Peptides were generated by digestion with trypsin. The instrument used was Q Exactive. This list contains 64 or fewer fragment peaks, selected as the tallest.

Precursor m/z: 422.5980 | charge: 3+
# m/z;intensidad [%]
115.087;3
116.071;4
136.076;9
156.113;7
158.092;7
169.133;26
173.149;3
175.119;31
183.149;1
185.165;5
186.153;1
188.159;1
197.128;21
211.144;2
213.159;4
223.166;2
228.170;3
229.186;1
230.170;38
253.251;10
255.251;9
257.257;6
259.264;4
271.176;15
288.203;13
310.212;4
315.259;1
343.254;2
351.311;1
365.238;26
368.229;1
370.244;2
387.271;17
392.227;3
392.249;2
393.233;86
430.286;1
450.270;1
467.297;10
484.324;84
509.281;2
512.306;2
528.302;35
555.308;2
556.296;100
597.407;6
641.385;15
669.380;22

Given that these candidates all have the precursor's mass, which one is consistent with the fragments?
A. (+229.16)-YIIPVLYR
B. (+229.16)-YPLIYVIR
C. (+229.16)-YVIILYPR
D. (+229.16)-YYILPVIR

D
Counting the matched b and y ions gives 2 for A, 4 for B, 2 for C and 8 for D.

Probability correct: 0.99
Peak labels: 175.119 (y(1)) | 288.203 (y(2)) | 387.271 (y(3)) | 484.324 (y(4)) | 597.407 (y(5)) | 393.233 (b(1)) | 556.296 (b(2)) | 669.380 (b(3)) | 158.092 (y(1)-NH3) | 271.176 (y(2)-NH3) | 370.244 (y(3)-NH3) | 467.297 (y(4)-NH3) | 365.238 (a(1)) | 528.302 (a(2)) | 641.385 (a(3)) | 169.133 (internal-PV-CO) | 183.149 (internal-LP-CO) | 185.165 (internal-VI-CO) | 197.128 (internal-PV) | 211.144 (internal-LP) | 213.159 (internal-VI) | 310.212 (internal-LPV) | 136.076 (Y immonium) | 230.170 (whole tag)